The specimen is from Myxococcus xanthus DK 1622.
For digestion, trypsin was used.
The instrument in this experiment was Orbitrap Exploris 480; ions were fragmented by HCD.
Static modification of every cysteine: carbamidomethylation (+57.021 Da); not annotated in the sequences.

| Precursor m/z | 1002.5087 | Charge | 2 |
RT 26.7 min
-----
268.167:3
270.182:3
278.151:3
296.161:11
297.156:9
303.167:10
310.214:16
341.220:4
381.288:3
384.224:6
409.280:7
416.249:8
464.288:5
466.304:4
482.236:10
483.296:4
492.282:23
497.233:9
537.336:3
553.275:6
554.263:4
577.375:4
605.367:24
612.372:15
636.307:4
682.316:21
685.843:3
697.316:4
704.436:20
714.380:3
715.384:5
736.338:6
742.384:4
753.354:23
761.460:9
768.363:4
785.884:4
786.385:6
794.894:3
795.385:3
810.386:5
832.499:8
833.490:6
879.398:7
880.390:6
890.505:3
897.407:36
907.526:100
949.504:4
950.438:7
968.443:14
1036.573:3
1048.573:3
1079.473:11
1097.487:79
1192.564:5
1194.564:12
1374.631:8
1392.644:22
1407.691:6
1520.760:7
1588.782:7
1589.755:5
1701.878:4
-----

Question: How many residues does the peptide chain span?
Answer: It has 22 residues.

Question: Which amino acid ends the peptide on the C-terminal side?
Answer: G, that is, glycine.

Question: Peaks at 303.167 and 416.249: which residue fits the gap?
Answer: It works out to 113.082, which fits leucine or isoleucine (L/I) (residue mass 113.084).

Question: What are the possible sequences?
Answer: AEPQAGQAGSAEPPTPVLVGAG (confident, 99%)

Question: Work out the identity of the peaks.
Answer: y10 (907.53), b12 (1097.49), b10 (897.41), internal PPTPVL (605.37), internal PPTPV (492.28), b8 (753.35), b15 (1392.64), b7 (682.32), internal PVL (310.21), y7 (612.37), b11 (968.44), b12-H2O (1079.47), internal PPT (296.16), internal PQAGQ (482.24), y4 (303.17), b5 (497.23), internal PQA (297.16), y5 (416.25), b15-H2O (1374.63), b10-H2O (879.40), internal PVLV (409.28), b11-H2O (950.44), internal PQAGQA (553.28), b10-NH3 (880.39), internal PVLVG (466.30), b6 (554.26), internal LVGA (341.22), internal PVLVGA (537.34), internal LVG (270.18), internal PPT-H2O (278.15), y11 (1036.57)

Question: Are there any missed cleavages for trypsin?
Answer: The peptide contains none.

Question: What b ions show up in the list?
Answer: b5, b6, b7, b8, b10, b11, b12 and b15.